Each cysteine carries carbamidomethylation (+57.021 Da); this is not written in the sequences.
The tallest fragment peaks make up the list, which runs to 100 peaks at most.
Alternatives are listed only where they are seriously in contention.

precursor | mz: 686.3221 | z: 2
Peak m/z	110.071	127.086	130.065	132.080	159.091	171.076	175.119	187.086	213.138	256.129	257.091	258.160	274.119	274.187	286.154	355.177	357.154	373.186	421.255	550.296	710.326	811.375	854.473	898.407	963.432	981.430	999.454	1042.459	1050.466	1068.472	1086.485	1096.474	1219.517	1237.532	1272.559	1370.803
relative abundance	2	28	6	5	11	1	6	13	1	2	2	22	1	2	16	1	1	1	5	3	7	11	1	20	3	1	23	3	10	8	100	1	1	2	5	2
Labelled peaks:
159.091  W immonium
175.119  y1
258.160  a2
274.119  int. WS
274.187  y2
286.154  b2
355.177  b3-H2O
373.186  b3
421.255  y3
550.296  y4
710.326  y5
811.375  y6
898.407  y7
999.454  y8
1068.472  y9-H2O
1086.485  y9
1272.559  y10
Ranked matches:
- VWSTSTCEFVR (99%)
PTMs: only the fixed ones | Molecular formula: C60H90N16O19S | Theoretical neutral mass: 1370.6289 Da | Mass error: +0.6 ppm | Matched intensity: 74% | Backbone bonds with an ion: 10 of 10 | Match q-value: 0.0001 | Observed mass: 1370.630 Da | Residues whose order the peaks leave open: none

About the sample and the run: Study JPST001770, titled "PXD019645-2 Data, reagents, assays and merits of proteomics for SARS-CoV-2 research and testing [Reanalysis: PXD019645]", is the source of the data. Digestion: trypsin. Mass spectrometer used: Orbitrap Fusion Lumos.